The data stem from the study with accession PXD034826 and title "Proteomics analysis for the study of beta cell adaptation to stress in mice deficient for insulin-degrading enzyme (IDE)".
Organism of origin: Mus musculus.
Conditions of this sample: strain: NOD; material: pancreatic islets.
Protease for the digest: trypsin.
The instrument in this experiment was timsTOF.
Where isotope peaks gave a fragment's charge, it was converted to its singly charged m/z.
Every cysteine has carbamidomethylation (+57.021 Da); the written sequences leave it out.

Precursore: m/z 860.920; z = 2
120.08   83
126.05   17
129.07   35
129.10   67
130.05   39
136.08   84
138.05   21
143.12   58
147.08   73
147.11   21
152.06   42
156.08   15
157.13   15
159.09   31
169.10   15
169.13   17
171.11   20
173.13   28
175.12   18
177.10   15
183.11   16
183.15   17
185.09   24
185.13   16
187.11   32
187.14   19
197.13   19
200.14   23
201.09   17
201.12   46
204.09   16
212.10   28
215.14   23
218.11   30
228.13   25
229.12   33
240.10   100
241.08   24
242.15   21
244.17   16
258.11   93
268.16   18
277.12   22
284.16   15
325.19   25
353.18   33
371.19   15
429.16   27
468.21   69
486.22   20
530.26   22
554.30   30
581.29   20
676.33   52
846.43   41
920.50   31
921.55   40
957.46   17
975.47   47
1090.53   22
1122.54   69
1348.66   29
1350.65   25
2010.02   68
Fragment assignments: 147.08 = y1 | 218.11 = y2 | 676.33 = y6 | 846.43 = y8 | 975.47 = y9 | 1122.54 = y10 | 1350.65 = y12 | 258.11 = b2 | 371.19 = b3 | 486.22 = b4 | 129.07 = y1-H2O | 130.05 = y1-NH3 | 201.09 = y2-NH3 | 957.46 = y9-H2O | 240.10 = b2-H2O | 241.08 = b2-NH3 | 353.18 = b3-H2O | 468.21 = b4-H2O | 581.29 = b5-H2O | 143.12 = int GI-CO | 171.11 = int GI | 201.12 = int ID-CO | 229.12 = int ID | 242.15 = int QI | 277.12 = int FE | 120.08 = F immonium
Leading candidate: EQIDIFEGIKDSQAQ
Reliability: high, 99%
Runners-up: none close
Modifications: none
Molecular formula: C74H117N19O28
Calculated mass: 1719.8315 Da
Share of listed intensity explained: 52%
Bonds covered: 9 of 14
Protein: Succinate--CoA ligase [GDP-forming] subunit beta, mitochondrial (Suclg2, Q9Z2I8)
Termini: one end was not made by the enzyme
Residues the ladder does not order: E1-Q2, G8-I9, K10-Q13